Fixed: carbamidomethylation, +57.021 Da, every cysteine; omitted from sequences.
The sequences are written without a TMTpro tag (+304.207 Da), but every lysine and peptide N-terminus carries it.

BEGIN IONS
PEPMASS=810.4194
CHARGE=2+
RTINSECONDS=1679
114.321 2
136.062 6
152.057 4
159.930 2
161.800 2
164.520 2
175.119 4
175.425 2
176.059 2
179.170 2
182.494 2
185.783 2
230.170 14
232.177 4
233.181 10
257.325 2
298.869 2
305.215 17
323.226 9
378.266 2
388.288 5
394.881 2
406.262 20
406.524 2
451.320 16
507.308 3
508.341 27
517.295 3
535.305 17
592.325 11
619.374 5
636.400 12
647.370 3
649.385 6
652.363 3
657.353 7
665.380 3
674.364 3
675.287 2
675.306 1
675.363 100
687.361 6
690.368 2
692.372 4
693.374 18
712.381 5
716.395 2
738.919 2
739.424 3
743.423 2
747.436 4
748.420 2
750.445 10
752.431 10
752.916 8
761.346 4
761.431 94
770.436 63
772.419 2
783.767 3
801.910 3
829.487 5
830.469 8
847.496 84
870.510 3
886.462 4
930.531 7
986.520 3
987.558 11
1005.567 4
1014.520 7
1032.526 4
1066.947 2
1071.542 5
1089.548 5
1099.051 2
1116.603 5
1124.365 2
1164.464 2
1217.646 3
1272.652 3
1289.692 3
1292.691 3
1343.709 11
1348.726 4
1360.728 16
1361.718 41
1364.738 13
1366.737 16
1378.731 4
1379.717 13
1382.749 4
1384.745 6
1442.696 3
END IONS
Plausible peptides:
- TEGT[Phospho]PNQGK - high, 99%
Calculated mass: 1618.8213 Da
Precursor mass error: +1.8 ppm
Matched intensity: 53%
Bonds covered: 8 of 8
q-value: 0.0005
Neutral mass: 1618.824 Da
Residues the ladder does not order: none
Assignments: cleaved tag = 305.215, a1 = 378.266, b1 = 406.262, y1 = 451.320, a2 = 507.308, y2 = 508.341, b2-18 = 517.295, b2 = 535.305, b3 = 592.325, y3-17 = 619.374, y3 = 636.400, b4-98 = 675.363, y4 = 750.445, precursor-98^2+ = 761.431, b5-98 = 772.419, precursor-17^2+ = 801.910, y5-17 = 830.469, y5 = 847.496, b6-98 = 886.462, y6-98 = 930.531, y7-98 = 987.558, b7-98 = 1014.520, b8-98 = 1071.542, y8-98 = 1116.603

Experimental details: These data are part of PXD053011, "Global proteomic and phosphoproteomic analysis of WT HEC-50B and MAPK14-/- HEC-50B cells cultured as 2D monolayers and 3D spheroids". Sample: Homo sapiens. CSK lysis, reduction/alkylation, LysC/trypsin digestion, TMTpro 16plex labelling, pooling, high pH reversed-phase fractionation, Fe-NTA phosphopeptide enrichment; nanoLC on Aurora C18, 100 min gradient, Orbitrap Exploris 480 turboTMTpro, HCD. Sample details: strain: HEC-50B; material: cells; time: 12 days culture; extract: phosphopeptides (Fe-NTA enrichment); mixed conditions: wild type and MAPK14 knockout, 2D monolayer and 3D spheroid; fraction: 3. The protease used was trypsin. Measured on Orbitrap Exploris 480 (HCD).